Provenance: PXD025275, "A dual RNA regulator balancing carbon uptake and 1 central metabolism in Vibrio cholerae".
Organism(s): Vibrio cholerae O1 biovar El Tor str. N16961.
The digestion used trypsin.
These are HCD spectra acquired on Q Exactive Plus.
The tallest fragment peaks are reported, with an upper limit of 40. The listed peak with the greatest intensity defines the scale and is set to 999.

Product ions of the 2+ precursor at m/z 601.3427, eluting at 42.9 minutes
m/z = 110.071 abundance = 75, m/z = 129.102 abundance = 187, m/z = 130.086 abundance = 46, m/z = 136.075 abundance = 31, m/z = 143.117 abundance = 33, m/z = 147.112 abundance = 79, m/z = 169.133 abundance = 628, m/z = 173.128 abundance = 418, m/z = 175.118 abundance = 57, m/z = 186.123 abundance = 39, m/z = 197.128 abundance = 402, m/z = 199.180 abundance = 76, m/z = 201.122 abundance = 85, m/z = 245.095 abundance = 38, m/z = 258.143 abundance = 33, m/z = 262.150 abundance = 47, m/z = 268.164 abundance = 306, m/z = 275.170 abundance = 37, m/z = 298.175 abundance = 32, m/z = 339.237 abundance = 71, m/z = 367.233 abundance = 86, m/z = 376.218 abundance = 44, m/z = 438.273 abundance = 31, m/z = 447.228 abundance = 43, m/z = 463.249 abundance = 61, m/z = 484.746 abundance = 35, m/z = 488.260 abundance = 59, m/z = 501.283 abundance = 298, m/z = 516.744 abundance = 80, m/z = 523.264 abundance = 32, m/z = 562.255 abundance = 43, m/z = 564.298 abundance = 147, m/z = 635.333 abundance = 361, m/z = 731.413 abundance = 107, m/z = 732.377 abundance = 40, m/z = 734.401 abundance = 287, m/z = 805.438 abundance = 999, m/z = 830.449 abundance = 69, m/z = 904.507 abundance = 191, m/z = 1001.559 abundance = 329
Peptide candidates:
  SIPVAVATSTQK, 99%
PTMs: none
Error: -0.5 ppm
Matched intensity: 83%
Cleavages seen: 10 of 11
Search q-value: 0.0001
From protein: CbbY family protein (VC_A0102, Q9KN63)
Position in protein: 104-115
Protein's organism: Vibrio cholerae
Measured neutral mass: 1200.671 Da
Order not fixed by the main ion series: S1-I2
Explained peaks: 805.438 (y(8)); 169.133 (int. PV-CO); 173.128 (a(2)); 197.128 (int. PV); 635.333 (y(6)); 1001.559 (y(10)); 268.164 (int. PVA); 501.283 (y(10)^2); 734.401 (y(7)); 904.507 (y(9)); 129.102 (y(1)-H2O); 564.298 (y(5)); 367.233 (int. PVAV); 201.122 (b(2)); 147.112 (y(1)); 463.249 (y(4)); 130.086 (y(1)-NH3); 376.218 (y(3)); 275.170 (y(2)); 258.143 (y(2)-NH3); 298.175 (b(3))